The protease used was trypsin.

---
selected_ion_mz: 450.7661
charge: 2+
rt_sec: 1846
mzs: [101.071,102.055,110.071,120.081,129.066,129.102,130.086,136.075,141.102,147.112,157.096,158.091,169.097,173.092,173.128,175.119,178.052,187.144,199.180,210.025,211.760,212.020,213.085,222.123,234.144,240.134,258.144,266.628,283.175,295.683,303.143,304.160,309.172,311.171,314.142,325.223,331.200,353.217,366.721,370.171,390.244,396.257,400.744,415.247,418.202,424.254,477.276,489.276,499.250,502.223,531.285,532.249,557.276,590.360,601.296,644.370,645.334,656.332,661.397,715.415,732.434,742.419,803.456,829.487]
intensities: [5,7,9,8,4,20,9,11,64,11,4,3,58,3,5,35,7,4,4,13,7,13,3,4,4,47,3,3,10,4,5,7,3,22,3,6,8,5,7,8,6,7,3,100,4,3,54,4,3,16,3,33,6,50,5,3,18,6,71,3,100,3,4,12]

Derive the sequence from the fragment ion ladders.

The 2+ precursor ion, m/z 450.7661, has neutral mass 899.518 Da.

y series, read from the C-terminus, starting from water plus a proton (19.018):
y1 175.119: +156.101 = R
y3 390.244: +215.125 = a gap that could be K + S
y4 477.276: +87.032 = S
y5 590.360: +113.084 = L/I
y6 661.397: +71.037 = A
y7 732.434: +71.037 = A
y8 829.487: +97.053 = P
From the last y ion to the intact peptide (MH+): 71.04 = A

b series read N-terminus first; origin at a proton (1.007):
b2 169.097: +168.090 = a gap that could be A + P
b3 240.134: +71.037 = A
b4 311.171: +71.037 = A
b5 424.254: +113.083 = L/I

So far the sequence reads APAALS[215.125 Da]R, with masses in place of the unread parts. L = Leu or Ile.

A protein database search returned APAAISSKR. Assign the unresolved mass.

215.125: SK, 215.127 by calculation
The peptide's calculated mass is 899.519 Da.

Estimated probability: 99%
Fragment ions: 415.25 (y8++), 732.43 (y7), 661.40 (y6), 141.10 (a2), 169.10 (b2), 477.28 (y4), 590.36 (y5), 240.13 (b3), 175.12 (y1), 311.17 (b4), 829.49 (y8), 283.18 (a4), 331.20 (y6++), 396.26 (a5), 366.72 (y7++), 390.24 (y3), 353.22 (int PAAI), 222.12 (b3-H2O), 295.68 (y5++), 424.25 (b5), 158.09 (y1-NH3), 644.37 (y6-NH3)